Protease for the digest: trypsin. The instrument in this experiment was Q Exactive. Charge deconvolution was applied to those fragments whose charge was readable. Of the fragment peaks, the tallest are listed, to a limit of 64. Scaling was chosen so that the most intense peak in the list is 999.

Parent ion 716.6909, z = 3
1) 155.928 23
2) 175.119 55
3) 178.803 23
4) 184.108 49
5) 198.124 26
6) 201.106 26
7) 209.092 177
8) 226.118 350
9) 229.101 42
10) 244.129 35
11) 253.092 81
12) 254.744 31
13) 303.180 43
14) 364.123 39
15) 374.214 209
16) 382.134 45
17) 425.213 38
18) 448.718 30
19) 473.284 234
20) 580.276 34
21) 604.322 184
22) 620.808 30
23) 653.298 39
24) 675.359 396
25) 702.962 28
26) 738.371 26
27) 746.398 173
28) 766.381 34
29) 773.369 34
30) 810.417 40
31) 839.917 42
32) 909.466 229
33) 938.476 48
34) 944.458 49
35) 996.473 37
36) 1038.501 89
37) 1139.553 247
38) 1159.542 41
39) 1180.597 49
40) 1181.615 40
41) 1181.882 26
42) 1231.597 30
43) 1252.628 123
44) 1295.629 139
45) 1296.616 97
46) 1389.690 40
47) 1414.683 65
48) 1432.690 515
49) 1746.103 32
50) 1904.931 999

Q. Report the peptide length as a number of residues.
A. The peptide is 20 residues long.

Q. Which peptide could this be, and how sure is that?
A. DKPMLSSHLTEYAAMVAAGR (prob. 99%)

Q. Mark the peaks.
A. y_1 (175.119), y_3 (303.180), y_4 (374.214), y_5 (473.284), y_6 (604.322), y_7 (675.359), y_8 (746.398), y_9 (909.466), y_10 (1038.501), y_11 (1139.553), y_12 (1252.628), y_13 (1389.690), y_18 (1904.931), b_2 (244.129), b_8^2+ (448.718), y_15-H2O^2+ (773.369), y_18-NH3^2+ (944.458), b_2-H2O (226.118), int. PM-CO (201.106), int. PM (229.101), int. LSSH (425.213)

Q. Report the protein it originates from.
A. Angiotensin-converting enzyme (NEMVEDRAFT_v1g240958, A7RVF2), residues 83 to 102.

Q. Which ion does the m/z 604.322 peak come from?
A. That peak, m/z 604.322, is y_6: the last 6 residues (MVAAGR), charge 1+.

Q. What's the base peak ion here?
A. For m/z 1904.931, the assignment is y_18: the last 18 residues (PMLSSHLTEYAAMVAAGR), charge 1+.

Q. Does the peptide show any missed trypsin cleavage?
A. The peptide contains none.